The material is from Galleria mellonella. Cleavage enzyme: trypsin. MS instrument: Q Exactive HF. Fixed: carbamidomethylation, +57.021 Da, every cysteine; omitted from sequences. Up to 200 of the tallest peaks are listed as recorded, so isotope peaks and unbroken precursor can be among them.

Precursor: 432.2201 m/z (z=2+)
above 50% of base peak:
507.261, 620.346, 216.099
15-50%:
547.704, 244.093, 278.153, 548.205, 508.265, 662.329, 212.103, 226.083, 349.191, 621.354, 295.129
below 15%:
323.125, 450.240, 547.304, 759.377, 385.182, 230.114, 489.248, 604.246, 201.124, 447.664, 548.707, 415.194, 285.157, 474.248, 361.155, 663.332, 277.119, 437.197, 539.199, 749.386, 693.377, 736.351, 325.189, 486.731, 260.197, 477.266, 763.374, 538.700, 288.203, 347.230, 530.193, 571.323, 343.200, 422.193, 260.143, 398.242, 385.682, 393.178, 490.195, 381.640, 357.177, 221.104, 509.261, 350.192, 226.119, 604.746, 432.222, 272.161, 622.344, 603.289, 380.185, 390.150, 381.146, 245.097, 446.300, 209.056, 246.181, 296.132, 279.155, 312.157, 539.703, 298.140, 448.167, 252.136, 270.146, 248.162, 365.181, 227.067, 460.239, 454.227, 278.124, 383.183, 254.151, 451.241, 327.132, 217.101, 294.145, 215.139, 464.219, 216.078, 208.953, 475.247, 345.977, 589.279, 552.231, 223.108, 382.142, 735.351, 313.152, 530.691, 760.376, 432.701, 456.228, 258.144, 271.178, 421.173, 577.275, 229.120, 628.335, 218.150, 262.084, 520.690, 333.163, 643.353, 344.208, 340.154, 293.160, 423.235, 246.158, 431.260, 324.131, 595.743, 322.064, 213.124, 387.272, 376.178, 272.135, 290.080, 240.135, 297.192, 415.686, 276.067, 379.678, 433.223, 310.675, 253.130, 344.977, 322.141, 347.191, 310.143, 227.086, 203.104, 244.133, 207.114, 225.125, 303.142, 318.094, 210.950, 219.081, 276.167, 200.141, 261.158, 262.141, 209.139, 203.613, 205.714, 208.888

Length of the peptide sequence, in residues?
8 amino acid residues.

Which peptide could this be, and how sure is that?
NEIGTAMK
Confidence in the match: 0.99

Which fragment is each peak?
* 212.103 = int. GTA-H2O
* 216.099 = a2
* 217.101 = a2 iso1
* 226.083 = b2-H2O
* 227.067 = b2-NH3
* 227.086 = b2-H2O iso1
* 230.114 = int. GTA
* 244.093 = b2
* 245.097 = b2 iso1
* 254.151 = int. IGT-H2O
* 260.143 = y2-H2O
* 272.161 = int. IGT
* 278.153 = y2
* 279.155 = y2 iso1
* 310.675 = y6 2+
* 340.154 = b3-NH3
* 343.200 = int. IGTA
* 349.191 = y3
* 350.192 = y3 iso1
* 357.177 = b3
* 361.155 = int. GTAM
* 432.222 = precursor 2+
* 450.240 = y4
* 451.241 = y4 iso1
* 489.248 = y5-H2O
* 507.261 = y5
* 508.265 = y5 iso1
* 620.346 = y6
* 621.354 = y6 iso1
* 749.386 = y7
Probably mixed in: TTDCVIR, 2+, precursor 432.72. Ions: b2 203.104, y2 288.203, y3 387.272, y4 547.304, y5 662.329, y6 763.374